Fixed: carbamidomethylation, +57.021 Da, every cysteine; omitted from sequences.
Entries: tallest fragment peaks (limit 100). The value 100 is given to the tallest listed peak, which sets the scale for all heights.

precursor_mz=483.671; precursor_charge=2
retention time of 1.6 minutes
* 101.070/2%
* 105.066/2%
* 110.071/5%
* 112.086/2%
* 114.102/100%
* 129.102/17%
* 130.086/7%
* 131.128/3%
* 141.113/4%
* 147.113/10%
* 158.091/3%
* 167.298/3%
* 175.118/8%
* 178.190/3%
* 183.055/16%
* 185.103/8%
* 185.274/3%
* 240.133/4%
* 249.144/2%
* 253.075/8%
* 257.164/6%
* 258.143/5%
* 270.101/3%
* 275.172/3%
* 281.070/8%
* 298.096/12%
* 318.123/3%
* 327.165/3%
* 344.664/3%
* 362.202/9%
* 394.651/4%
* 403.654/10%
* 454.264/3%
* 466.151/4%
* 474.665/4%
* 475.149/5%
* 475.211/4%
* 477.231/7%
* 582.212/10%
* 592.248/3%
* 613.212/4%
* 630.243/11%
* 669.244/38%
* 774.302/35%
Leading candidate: CHSCSCR [fairly confident]
PTMs: only the fixed ones | Explained intensity: 25% | Bond coverage: 4 of 6 | Precursor neutral mass: 965.327 Da | Order taken from the database: C4-C6
Matched peaks:
mz,ion
175.118,y1
582.212,y4
669.244,y5
403.654,y6^2
298.096,b2
158.091,y1-NH3
318.123,y2-NH3
394.651,y6-H2O^2
270.101,a2
474.665,p-H2O^2
110.071,immonium H
112.086,immonium R-NH3

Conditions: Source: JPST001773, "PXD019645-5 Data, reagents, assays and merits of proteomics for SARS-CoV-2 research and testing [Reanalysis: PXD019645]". Peptides were produced with trypsin as the protease. Acquisition instrument: Orbitrap Fusion Lumos.